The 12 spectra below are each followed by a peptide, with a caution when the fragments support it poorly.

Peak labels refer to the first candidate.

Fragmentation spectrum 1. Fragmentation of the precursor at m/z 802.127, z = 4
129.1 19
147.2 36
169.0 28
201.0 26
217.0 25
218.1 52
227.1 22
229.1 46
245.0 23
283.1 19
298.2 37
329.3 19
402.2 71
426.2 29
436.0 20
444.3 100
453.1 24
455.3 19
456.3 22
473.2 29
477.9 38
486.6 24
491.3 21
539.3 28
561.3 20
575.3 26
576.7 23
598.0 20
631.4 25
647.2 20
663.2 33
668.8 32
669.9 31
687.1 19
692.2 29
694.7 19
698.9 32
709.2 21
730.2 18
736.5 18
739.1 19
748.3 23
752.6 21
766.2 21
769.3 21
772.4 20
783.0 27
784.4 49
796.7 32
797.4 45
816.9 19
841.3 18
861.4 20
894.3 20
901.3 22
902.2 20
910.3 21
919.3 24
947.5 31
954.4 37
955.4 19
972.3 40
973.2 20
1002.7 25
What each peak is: no assignments
Proposed peptides: no confident match

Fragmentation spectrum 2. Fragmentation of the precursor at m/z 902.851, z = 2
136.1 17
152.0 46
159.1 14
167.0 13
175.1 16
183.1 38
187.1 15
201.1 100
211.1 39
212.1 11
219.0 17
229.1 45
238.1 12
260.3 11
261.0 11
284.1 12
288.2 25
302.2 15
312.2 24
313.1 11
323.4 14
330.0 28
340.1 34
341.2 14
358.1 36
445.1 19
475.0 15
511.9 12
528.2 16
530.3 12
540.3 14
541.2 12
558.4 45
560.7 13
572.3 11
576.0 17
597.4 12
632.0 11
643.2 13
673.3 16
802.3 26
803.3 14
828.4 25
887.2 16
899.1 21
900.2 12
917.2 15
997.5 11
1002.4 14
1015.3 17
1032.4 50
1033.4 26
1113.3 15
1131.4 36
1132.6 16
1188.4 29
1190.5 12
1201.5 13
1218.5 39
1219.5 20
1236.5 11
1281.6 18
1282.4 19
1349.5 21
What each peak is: 175.1 [y1], 1015.3 [y8], 229.1 [b2], 358.1 [b3], 576.0 [b5], 445.1 [y4-H3PO4], 673.3 [y6-H3PO4], 802.3 [y7-H3PO4], 1032.4 [y9-H3PO4], 1113.3 [y9-NH3], 1218.5 [y11-H3PO4], 1349.5 [y12-H3PO4], 211.1 [b2-H2O], 340.1 [b3-H2O], 201.1 [a2], 558.4 [y5-H3PO4 or b5-H2O], 1131.4 [y10-H3PO4 or b10-H2O], 803.3 [y7-H3PO4 isotope], 1033.4 [y9-H3PO4 isotope], 1219.5 [y11-H3PO4 isotope]
Proposed peptides:
* EVEMSVDDEDINSS[Phospho]R 0.65
* EVEMSVDDEDINS[Phospho]SR 0.35
The fragments leave the site open.

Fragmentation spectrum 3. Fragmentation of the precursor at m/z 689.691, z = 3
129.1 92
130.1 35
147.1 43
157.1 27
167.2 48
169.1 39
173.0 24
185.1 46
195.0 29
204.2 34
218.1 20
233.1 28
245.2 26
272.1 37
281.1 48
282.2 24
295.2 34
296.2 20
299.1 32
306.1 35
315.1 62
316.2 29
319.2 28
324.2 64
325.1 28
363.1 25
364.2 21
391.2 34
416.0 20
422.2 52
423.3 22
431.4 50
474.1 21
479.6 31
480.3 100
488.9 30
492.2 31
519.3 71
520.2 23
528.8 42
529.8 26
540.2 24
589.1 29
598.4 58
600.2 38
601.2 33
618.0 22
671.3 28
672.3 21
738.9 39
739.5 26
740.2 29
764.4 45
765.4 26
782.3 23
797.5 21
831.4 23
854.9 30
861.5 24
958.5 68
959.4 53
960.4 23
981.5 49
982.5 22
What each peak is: no assignments
Proposed peptides: none found

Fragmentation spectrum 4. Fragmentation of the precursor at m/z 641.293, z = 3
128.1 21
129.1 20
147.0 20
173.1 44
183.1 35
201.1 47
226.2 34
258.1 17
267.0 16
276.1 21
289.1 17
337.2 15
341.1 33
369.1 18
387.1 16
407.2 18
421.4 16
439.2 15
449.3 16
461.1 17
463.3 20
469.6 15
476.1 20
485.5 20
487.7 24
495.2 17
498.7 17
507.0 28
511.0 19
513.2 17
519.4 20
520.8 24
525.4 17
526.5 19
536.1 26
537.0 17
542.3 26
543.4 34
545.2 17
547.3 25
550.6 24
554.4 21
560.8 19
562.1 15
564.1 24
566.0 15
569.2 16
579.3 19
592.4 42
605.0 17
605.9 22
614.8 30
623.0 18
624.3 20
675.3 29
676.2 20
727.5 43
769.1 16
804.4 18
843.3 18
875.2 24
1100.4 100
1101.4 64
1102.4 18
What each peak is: 289.1 [y2], 547.3 [y4], 675.3 [y5], 804.4 [y6], 875.2 [y7], 1100.4 [y9], 614.8 [y10^2+], 727.5 [y12^2+], 485.5 [y12^3+], 201.1 [b2], 624.3 [b11^2+], 183.1 [b2-H2O], 511.0 [b10-H3PO4^2+], 173.1 [a2], 1101.4 [y9 isotope]
Proposed peptides:
* VTST[Phospho]PQKPQAEQEENR 0.85
* VTS[Phospho]TPQKPQAEQEENR 0.10
The fragments leave the site open.

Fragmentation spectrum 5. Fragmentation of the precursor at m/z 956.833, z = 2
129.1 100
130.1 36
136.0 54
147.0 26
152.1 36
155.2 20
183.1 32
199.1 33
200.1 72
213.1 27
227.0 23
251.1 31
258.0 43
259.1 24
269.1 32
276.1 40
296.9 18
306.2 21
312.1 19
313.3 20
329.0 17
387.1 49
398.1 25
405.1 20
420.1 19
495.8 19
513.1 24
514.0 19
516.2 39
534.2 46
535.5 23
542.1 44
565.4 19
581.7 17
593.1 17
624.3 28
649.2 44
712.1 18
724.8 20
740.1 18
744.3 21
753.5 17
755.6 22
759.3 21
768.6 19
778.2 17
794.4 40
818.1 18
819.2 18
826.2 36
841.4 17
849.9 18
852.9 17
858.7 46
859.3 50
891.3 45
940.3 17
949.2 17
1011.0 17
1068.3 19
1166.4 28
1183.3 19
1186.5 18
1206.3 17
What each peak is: 147.0 [y1], 276.1 [y2], 405.1 [y3], 534.2 [y4], 649.2 [y5], 778.2 [y6], 891.3 [y7], 200.1 [b2], 740.1 [b6], 819.2 [b13^2+], 129.1 [y1-H2O], 387.1 [y3-H2O], 516.2 [y4-H2O], 724.8 [y12-H3PO4^2+], 183.1 [b2-NH3], 269.1 [b3-H3PO4], 398.1 [b4-H3PO4], 513.1 [b5-H3PO4], 593.1 [b5-H2O], 1166.4 [b10-H3PO4]
Proposed peptides:
* KAS[Phospho]EDES[Phospho]DLEDEEEK 0.99

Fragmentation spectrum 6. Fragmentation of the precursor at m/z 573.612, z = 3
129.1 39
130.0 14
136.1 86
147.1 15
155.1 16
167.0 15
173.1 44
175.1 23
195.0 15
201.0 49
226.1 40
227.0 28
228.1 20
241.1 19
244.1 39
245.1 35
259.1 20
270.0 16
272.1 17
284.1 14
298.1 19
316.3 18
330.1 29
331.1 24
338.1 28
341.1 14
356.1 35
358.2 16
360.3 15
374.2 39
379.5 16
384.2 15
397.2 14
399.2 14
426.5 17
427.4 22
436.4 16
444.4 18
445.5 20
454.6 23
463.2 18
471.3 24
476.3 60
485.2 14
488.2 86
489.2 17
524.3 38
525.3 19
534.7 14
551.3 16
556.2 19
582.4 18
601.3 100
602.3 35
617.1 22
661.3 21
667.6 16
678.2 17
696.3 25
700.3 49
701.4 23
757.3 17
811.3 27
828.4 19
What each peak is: 175.1 [y1], 374.2 [y3], 488.2 [y4], 601.3 [y5], 700.3 [y6], 828.4 [y7], 463.2 [y8^2+], 244.1 [b2], 226.1 [b2-H2O], 241.1 [b5-H3PO4^2+], 397.2 [b9-H3PO4^2+], 489.2 [y4 isotope], 602.3 [y5 isotope], 701.4 [y6 isotope]
Proposed peptides:
* DKS[Phospho]PATGGPQVLNAQR 0.50
* DKSPAT[Phospho]GGPQVLNAQR 0.50
The fragments leave the site open.

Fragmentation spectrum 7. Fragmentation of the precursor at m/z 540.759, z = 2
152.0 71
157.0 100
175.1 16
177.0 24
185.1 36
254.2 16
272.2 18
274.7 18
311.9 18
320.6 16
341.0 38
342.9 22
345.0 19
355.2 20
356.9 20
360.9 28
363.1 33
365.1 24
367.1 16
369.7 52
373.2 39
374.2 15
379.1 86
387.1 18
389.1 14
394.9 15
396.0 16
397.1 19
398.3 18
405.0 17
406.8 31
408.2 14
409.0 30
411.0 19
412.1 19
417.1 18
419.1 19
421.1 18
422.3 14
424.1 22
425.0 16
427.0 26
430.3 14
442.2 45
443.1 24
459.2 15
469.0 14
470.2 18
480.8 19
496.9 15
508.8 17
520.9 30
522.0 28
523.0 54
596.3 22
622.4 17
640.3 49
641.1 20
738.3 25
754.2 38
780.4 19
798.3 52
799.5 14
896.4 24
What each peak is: 175.1 [y1], 373.2 [y3], 738.3 [y6], 369.7 [y6^2+], 896.4 [y8], 185.1 [b2], 272.2 [b3], 355.2 [y3-H2O], 442.2 [y4-H3PO4], 640.3 [y6-H3PO4], 798.3 [y8-H3PO4], 254.2 [b3-H2O], 157.0 [a2 or y1-H2O], 799.5 [y8-H3PO4 isotope]
Proposed peptides:
* AISAPTS[Phospho]PTR 0.85
* AISAPT[Phospho]SPTR 0.10
The fragments leave the site open.

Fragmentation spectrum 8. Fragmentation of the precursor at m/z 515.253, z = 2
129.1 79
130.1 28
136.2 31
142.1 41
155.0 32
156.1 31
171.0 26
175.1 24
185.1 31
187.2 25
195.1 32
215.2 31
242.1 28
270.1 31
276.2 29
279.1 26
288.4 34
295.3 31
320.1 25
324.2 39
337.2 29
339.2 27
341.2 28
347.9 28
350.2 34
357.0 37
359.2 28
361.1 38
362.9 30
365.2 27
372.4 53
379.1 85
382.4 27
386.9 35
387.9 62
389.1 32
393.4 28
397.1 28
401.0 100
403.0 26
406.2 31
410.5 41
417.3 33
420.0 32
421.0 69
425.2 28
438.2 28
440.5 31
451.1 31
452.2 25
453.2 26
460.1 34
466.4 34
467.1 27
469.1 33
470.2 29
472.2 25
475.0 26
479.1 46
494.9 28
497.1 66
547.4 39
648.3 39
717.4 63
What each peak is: 175.1 [y1], 276.2 [y2], 460.1 [y4], 547.4 [y5], 648.3 [y6], 215.2 [b2], 717.4 [y7-H3PO4], 472.2 [b5-H3PO4], 187.2 [a2], 466.4 [parent-H3PO4^2+]
Proposed peptides:
* LTS[Phospho]TSAITR 0.90

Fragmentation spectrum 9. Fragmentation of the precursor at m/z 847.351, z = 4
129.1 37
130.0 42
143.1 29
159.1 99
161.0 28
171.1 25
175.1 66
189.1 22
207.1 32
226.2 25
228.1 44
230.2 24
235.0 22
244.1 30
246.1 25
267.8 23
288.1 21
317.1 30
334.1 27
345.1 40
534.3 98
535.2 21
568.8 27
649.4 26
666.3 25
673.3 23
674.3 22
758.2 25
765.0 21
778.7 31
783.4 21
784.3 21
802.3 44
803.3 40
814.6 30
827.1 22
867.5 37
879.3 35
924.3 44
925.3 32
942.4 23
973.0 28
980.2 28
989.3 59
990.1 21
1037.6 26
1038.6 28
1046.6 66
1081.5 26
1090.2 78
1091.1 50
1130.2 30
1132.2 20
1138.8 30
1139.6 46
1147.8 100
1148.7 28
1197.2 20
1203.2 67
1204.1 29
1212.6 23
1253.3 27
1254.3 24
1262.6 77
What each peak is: 175.1 [y1], 534.3 [y5], 267.8 [y5^2+], 649.4 [y6], 879.3 [y8], 1138.8 [y19^2+], 189.1 [b2], 246.1 [b3], 345.1 [b4], 867.5 [y15-H3PO4^2+], 924.3 [y16-H3PO4^2+], 1046.6 [y18-H3PO4^2+], 171.1 [b2-H2O], 161.0 [a2], 317.1 [a4], 1081.5 [a10], 1147.8 [b20-H3PO4^2+ or y20-H3PO4^2+], 159.1 [W immonium], 535.2 [y5 isotope]
Proposed peptides:
* STGVSFWTQDSDENEQERQS[Phospho]DTEDGSSKR at M+1 0.85
* STGVSFWTQDSDENEQERQSDT[Phospho]EDGSSKR at M+1 0.10
The fragments leave the site open.

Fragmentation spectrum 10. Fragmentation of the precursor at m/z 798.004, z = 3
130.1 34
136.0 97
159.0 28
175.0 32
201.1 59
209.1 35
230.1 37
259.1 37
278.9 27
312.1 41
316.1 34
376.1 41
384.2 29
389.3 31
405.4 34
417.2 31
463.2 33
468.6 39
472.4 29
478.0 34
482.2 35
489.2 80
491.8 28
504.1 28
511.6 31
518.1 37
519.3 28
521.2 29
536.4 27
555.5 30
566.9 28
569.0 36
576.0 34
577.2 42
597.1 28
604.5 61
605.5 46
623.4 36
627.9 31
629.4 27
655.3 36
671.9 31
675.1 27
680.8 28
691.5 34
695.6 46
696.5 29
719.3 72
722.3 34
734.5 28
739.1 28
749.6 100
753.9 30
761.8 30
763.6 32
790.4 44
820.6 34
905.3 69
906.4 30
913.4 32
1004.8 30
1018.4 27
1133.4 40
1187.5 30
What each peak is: 175.0 [y1], 376.1 [y3], 489.2 [y4], 604.5 [y5], 719.3 [y6], 790.4 [y7], 905.3 [y8], 1018.4 [y9], 1133.4 [y10], 739.1 [b6], 1004.8 [y18-H3PO4^2+], 136.0 [Y immonium], 159.0 [W immonium], 906.4 [y8 isotope]
Proposed peptides:
* VWTS[Phospho]GQVEEYDLDADDINSR 0.70
* VWT[Phospho]SGQVEEYDLDADDINSR 0.30
The fragments leave the site open.

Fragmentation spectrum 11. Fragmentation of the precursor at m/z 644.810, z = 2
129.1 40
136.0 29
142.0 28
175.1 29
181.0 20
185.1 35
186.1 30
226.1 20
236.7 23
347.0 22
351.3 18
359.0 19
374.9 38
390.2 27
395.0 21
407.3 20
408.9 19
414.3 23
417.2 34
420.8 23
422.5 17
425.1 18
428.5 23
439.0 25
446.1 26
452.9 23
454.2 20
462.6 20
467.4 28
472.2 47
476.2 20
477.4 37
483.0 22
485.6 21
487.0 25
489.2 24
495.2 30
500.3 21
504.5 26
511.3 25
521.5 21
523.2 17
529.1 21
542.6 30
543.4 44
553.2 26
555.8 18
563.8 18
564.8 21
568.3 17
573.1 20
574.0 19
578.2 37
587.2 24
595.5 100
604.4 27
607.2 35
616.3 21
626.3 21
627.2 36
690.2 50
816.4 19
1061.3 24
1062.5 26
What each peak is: no assignments
Proposed peptides: no peptide assigned

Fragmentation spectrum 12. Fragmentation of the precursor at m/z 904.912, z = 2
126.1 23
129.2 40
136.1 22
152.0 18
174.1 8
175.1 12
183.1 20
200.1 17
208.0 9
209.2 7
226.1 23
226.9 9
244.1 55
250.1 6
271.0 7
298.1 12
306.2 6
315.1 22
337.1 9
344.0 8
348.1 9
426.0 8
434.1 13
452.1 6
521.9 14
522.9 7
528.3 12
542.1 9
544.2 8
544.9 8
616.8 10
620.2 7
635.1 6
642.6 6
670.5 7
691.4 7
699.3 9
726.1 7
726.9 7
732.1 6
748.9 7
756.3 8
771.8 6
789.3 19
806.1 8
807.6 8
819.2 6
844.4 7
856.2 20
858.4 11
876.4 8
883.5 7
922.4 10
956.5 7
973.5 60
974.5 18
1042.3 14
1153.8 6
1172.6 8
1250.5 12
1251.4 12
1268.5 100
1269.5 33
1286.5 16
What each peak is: 175.1 [y1], 544.2 [y4], 789.3 [y7], 876.4 [y8], 973.5 [y9], 1269.5 [y11], 200.1 [b2], 315.1 [b3], 858.4 [y8-H2O], 956.5 [y9-NH3], 521.9 [y10-H3PO4^2+], 1251.4 [y11-H2O], 1268.5 [y12-H3PO4], 756.3 [y14-H3PO4^2+], 183.1 [b2-NH3], 298.1 [b3-NH3], 426.0 [b4-NH3], 819.2 [b7-NH3], 922.4 [b9-H3PO4], 856.2 [parent-H3PO4^2+], 974.5 [y9 isotope]
Proposed peptides:
* AQDKPES[Phospho]PSGSTQIQR 0.98

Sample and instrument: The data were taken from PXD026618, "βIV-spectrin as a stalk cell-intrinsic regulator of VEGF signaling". Sample source (organism): Mus musculus. The measurements were made on Orbitrap Fusion Lumos. Fragment masses are of low resolution, good to about 0.5 m/z.